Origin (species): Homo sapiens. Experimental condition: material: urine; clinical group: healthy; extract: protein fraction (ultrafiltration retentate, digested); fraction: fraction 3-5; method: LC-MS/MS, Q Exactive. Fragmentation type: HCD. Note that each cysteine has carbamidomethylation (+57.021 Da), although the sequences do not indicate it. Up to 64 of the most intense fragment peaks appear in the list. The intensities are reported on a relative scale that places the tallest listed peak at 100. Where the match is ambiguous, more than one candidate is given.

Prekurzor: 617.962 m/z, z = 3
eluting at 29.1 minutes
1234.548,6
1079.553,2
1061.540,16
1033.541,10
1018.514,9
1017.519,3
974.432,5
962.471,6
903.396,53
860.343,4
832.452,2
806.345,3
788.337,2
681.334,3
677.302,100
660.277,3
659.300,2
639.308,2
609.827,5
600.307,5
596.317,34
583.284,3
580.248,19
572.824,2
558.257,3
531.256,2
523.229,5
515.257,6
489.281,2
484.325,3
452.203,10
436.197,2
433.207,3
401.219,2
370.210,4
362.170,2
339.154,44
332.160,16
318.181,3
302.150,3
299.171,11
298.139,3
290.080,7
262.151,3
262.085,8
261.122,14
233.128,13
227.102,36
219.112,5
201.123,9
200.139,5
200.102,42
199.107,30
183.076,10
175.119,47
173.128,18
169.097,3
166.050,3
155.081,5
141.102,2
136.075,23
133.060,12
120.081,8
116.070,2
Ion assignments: 175.119 is y1 +R | 436.197 is y3 +TC | 523.229 is y4 +S | 580.248 is y5 +G | 677.302 is y6 +P | 339.154 is y6++ | 806.345 is y7 +E | 903.396 is y8 +P | 452.203 is y8++ | 974.432 is y9 +A | 1234.548 is y11 +PY | 200.102 is b2 +AQ | 299.171 is b3 +V | 370.210 is b4 +A | 660.277 is y6-NH3 | 788.337 is y7-H2O | 183.076 is b2-NH3 | 600.307 is b6-H2O | 141.102 is int. AP-CO | 155.081 is int. PG | 169.097 is int. AP | 199.107 is int. TP | 219.112 is int. AF | 227.102 is int. PE | 233.128 is int. PY-CO | 261.122 is int. PY | 262.085 is int. TC | 298.139 is int. APE | 318.181 is int. VAF | 332.160 is int. PYA | 362.170 is int. TPY | 433.207 is int. TPYA | 558.257 is int. PYAPE | 120.081 is imm F | 136.075 is imm Y
Peptide call: AQVAFTPYAPEPGSTCR (confidence 0.99)
Mods: only the fixed ones | Matched intensity: 75% | Cleavages seen: 12 of 16 | Protein's organism: Homo sapiens | Residues whose order the peaks leave open: A1-Q2, F5-T6, P7-Y8, T15-C16